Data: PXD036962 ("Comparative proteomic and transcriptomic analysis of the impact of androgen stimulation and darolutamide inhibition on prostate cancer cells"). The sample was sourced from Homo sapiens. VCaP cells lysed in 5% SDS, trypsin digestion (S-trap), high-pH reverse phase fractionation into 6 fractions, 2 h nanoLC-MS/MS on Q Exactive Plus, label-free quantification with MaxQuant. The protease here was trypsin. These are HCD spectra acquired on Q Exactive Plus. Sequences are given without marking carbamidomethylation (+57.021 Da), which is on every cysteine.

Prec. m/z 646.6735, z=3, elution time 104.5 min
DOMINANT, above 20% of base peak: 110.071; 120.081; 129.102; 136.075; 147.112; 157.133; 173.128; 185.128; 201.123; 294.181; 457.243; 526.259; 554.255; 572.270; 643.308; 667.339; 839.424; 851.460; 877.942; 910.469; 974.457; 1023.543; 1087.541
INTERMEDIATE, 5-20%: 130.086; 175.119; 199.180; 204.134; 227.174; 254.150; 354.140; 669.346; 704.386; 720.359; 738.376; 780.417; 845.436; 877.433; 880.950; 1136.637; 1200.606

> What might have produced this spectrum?
1. IASITDHLIAM(ox)LADYFK, probability 99%

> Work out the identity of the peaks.
a2+ at 157.13; Imm-F at 120.08; b2+ at 185.13; Imm-Y at 136.08; y1-H2O+ at 129.10; y8-CH4SO+ at 910.47; int(SI-CO) at 173.13; y1+ at 147.11; Imm-H at 110.07; y9-CH4SO+ at 1023.54; y3+ at 457.24; y2+ at 294.18; y9+ at 1087.54; int(SI) at 201.12; y8+ at 974.46; y4-H2O+ at 554.26; y5+ at 643.31; b8+ at 851.46; y7-CH4SO+ at 839.42; y4+ at 572.27; y11++ at 669.35; y1-NH3+ at 130.09; int(TDH) at 354.14; y10-CH4SO+ at 1136.64; b3-H2O+ at 254.15; b7-H2O+ at 720.36; int(LI) at 227.17; int(LI-CO) at 199.18; b7+ at 738.38

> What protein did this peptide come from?
Armadillo repeat-containing protein 8 (ARMC8, Q8IUR7), residues 317 to 333.

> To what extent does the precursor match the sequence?
The deviation from the calculated m/z of 646.6729 is +0.9 ppm.

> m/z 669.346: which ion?
Peak at m/z 669.346, assigned y11++: the last 11 residues (HLIAMLADYFK), charge 2+.